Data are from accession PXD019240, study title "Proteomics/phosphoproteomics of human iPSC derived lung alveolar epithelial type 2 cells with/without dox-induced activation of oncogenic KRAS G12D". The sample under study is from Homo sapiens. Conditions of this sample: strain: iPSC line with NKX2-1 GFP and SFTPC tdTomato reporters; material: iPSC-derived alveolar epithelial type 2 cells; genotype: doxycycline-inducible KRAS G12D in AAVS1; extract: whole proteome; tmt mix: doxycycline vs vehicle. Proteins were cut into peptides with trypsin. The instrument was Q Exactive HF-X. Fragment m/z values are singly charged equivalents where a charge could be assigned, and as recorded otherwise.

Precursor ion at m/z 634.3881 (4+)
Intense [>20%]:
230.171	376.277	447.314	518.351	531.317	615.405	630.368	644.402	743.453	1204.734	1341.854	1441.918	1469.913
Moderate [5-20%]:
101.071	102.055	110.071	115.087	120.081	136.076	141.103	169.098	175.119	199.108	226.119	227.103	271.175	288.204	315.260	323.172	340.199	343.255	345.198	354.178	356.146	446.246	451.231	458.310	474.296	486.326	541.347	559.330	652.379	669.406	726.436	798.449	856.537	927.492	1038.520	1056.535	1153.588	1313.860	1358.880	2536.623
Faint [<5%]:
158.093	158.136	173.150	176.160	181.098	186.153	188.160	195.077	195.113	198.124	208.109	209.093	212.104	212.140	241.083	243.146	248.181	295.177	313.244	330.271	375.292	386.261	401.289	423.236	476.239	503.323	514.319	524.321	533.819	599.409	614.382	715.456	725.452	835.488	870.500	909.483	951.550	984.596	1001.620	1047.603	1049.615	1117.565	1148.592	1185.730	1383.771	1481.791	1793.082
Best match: (+229.16)-DTLALLQK(+229.16)QPPQQPAAK(+229.16) [99%]
Modified residues: a TMT 6/10/11-plex tag on the N-terminus, a TMT 6/10/11-plex tag on K8 and a TMT 6/10/11-plex tag on K17; Error: +1.3 ppm; Intensity explained: 49%; Backbone bonds with an ion: 13 of 16; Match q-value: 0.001; From protein: Coiled-coil domain-containing protein 86 (CCDC86, Q9H6F5); Organism: Homo sapiens
Identified fragments: 101.071 is Q immonium, 230.171 is cleaved tag, 323.172 is QPP internal, 345.198 is b1, 354.178 is PQQ internal, 376.277 is y1, 446.246 is b2, 447.314 is y2, 451.231 is QPPQ internal, 518.351 is y3, 559.330 is b3, 599.409 is LQK(+229.16) internal, 614.382 is QK(+229.16)Q internal, 615.405 is y4, 630.368 is b4, 715.456 is a5, 726.436 is y5-NH3, 743.453 is b5, 856.537 is b6, 951.550 is y7-NH3, 984.596 is b7, 1313.860 is a8, 1341.854 is b8, 1441.918 is a9, 1469.913 is b9